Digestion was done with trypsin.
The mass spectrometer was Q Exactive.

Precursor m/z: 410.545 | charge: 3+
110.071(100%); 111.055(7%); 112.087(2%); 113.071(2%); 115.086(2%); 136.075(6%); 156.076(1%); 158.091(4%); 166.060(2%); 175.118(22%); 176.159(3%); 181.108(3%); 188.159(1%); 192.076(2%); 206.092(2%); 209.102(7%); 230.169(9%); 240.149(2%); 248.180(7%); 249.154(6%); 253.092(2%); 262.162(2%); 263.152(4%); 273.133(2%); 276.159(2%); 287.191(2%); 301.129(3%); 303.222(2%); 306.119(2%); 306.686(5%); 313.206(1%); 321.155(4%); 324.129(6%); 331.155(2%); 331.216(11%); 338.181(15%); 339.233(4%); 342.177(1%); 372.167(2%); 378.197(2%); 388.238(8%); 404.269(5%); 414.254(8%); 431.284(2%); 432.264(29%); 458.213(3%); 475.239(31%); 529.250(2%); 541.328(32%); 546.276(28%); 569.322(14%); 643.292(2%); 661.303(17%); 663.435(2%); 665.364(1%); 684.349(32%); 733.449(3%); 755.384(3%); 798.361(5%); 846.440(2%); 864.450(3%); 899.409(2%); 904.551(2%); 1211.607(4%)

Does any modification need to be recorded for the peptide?
Yes; a TMT 6/10/11-plex tag on the N-terminus.

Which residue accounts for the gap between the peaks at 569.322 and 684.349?
Peak-to-peak difference 115.027; matches aspartate (D), residue mass 115.027.

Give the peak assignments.
Imm-H = 110.071, a_3 = 541.328, b_4 = 684.349, y_3 = 475.239, b_2 = 432.264, y_4 = 546.276, y_1 = 175.118, y_5 = 661.303, y_2 = 338.181, b_3 = 569.322, b_1 = 331.216, whole tag = 230.169, b_2-H2O = 414.254, internal AH = 209.102, Imm-Y = 136.075, internal HDA = 324.129, a_2 = 404.269, y_6 = 798.361, y_1-NH3 = 158.091, y_2-NH3 = 321.155, b_5 = 755.384, internal AH-CO = 181.108, internal HY = 301.129, y_3-NH3 = 458.213, Imm-R-NH3 = 112.087, a_1 = 303.222, y_5++ = 331.155, y_4-NH3 = 529.250, internal HY-CO = 273.133, b_3-H2O++ = 276.159, y_7 = 899.409, internal HD = 253.092, b_5++ = 378.197, internal AHY = 372.167, y_5-H2O = 643.292

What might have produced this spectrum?
[TMT6plex]-TTHDAHYR [confident]

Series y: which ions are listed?
y1, y2, y3, y4, y5, y6 and y7.

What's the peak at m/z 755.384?
Assignment for m/z 755.384: b_5, i.e. the first 5 residues (TTHDA), charge 1+.

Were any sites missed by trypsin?
None were missed.

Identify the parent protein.
Uncharacterized protein (NEMVEDRAFT_v1g233863, A7RF50), residues 60 to 67.